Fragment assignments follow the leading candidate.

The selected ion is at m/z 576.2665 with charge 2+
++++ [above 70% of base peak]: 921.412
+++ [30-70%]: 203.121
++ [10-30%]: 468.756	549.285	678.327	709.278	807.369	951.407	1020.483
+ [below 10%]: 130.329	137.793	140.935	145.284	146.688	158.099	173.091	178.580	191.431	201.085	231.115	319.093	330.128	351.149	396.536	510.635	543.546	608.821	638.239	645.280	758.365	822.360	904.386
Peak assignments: y5 at 549.29, y6 at 678.33, y7 at 807.37, y8 at 921.41, y9 at 1020.48, b2 at 231.12, y8-NH3 at 904.39, a2 at 203.12, int(TA) at 173.09
Ranking: {"MVNEETETAK": "firm"}
Monoisotopic mass: 1150.5176 Da
Share of listed intensity explained: 64%
Bond coverage: 5 of 9
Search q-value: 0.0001
Precursor neutral mass: 1150.518 Da
Order not fixed by the main ion series: T6-K10

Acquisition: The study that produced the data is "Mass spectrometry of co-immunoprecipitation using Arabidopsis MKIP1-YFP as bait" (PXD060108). Taxonomy: Arabidopsis thaliana. The sample: strain: Col-0; extract: anti-YFP co-immunoprecipitate. The digestion used trypsin. Measured on Q Exactive. The peak lists were processed by MaxQuant, which moves fragments of known charge to their 1+ m/z.